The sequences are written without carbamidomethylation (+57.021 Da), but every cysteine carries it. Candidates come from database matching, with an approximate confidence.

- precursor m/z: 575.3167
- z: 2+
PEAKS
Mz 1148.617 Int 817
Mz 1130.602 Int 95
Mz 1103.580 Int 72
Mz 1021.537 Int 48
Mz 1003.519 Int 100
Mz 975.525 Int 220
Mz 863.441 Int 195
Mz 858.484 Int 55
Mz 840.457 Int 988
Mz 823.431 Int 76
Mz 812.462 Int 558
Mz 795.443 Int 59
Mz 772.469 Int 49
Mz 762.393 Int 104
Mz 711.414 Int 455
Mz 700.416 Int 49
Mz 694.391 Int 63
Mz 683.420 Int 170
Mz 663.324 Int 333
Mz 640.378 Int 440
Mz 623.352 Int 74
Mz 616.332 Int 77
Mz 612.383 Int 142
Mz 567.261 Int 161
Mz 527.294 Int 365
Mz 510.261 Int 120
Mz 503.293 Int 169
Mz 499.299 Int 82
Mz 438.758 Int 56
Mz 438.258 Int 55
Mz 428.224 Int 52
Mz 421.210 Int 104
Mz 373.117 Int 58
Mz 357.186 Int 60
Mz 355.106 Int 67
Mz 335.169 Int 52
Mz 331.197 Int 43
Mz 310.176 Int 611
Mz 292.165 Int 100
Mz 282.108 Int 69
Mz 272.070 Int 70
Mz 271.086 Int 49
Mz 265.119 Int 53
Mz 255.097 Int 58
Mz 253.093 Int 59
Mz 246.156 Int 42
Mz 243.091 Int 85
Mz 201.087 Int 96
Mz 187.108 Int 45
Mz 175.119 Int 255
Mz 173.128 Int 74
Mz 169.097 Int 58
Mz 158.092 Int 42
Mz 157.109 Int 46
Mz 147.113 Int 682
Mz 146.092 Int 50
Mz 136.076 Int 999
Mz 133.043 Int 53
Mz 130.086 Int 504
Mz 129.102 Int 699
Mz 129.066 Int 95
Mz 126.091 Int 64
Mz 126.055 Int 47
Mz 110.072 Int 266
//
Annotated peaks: y1-H2O+ (129.102), y1-NH3+ (130.086), immonium Y (136.076), y1+ (147.113), int. AE (201.087), y2-H2O+ (292.165), y2+ (310.176), b3+ (357.186), y3-H2O+ (421.210), b4+ (428.224), a5+ (499.299), b5+ (527.294), a6+ (612.383), b6+ (640.378), a7+ (683.420), b7-NH3+ (694.391), b7+ (711.414), a8+ (812.462), b8-NH3+ (823.431), b8+ (840.457), a9+ (975.525), b9+ (1003.519)
Matches:
#1 RAEAVIAEYK, probability 99%
Mods: none | Chemical formula: C51H84N14O16 | Theoretical neutral mass: 1148.6190 Da | Cleavages seen: 7 of 9 | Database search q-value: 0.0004 | Precursor neutral mass: 1148.619 Da | Order taken from the database: R1-E3

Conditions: Species listed for the study: Spodoptera frugiperda and Trichoplusia ni. The sample: strain: Sf21; material: cells; extract: tryptic peptides, high pH reversed-phase prefractionated; method: MaxQuant Andromeda peak list, HCD FTMS. The digestion used trypsin. Note that fragments of known charge are reported as if singly charged.